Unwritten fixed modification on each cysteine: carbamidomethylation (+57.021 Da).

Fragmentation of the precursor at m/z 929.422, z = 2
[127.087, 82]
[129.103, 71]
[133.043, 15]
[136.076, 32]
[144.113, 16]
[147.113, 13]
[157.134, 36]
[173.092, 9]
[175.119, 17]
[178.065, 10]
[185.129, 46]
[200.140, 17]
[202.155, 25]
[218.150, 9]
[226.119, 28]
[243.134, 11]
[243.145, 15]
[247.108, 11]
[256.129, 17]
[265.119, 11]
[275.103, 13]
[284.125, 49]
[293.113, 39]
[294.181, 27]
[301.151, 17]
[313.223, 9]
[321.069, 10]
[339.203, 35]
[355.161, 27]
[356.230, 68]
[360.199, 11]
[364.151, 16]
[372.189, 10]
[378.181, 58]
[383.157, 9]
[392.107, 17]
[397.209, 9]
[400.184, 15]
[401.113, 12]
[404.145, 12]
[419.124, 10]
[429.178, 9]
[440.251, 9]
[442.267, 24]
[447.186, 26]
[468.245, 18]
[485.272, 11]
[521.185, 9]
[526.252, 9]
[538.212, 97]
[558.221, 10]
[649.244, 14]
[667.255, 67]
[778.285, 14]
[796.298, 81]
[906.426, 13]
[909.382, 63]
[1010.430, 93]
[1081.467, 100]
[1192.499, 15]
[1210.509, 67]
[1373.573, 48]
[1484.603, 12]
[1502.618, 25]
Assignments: [(147.113, "y1"), (218.150, "y2"), (378.181, "y3"), (538.212, "y4"), (667.255, "y5"), (796.298, "y6"), (909.382, "y7"), (1010.430, "y8"), (1081.467, "y9"), (1210.509, "y10"), (1373.573, "y11"), (1502.618, "y12"), (185.129, "b2"), (356.230, "b3"), (485.272, "b4"), (129.103, "y1-H2O"), (200.140, "y2-H2O"), (521.185, "y4-NH3"), (649.244, "y5-H2O"), (778.285, "y6-H2O"), (1192.499, "y10-H2O"), (1484.603, "y12-H2O"), (339.203, "b3-NH3"), (468.245, "b4-NH3"), (157.134, "a2"), (173.092, "int. AT"), (243.134, "int. LE"), (243.145, "int. AK[Carbamyl]"), (265.119, "int. EY-CO"), (275.103, "int. EY-H2O"), (293.113, "int. EY"), (301.151, "int. K[Carbamyl]E"), (321.069, "int. CC"), (364.151, "int. YEA"), (372.189, "int. AK[Carbamyl]E"), (392.107, "int. CCA"), (401.113, "int. EEC-H2O"), (419.124, "int. EEC"), (133.043, "imm(C(cam))"), (136.076, "imm(Y)")]
Leading candidate: LAK[Carbamyl]EYEATLEECCAK [highly likely]
Modified residues: carbamylation on K3 | Calculated mass: 1856.8285 Da | Share of listed intensity explained: 74% | Bonds covered: 13 of 14 | Taxon: Bos taurus | Precursor neutral mass: 1856.829 Da | Order not fixed by the main ion series: L1-A2

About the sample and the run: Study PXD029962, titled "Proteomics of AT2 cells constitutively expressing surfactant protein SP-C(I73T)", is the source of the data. Taxonomy: Mus musculus. The peptides result from digestion with trypsin. Setup: Q Exactive HF, HCD.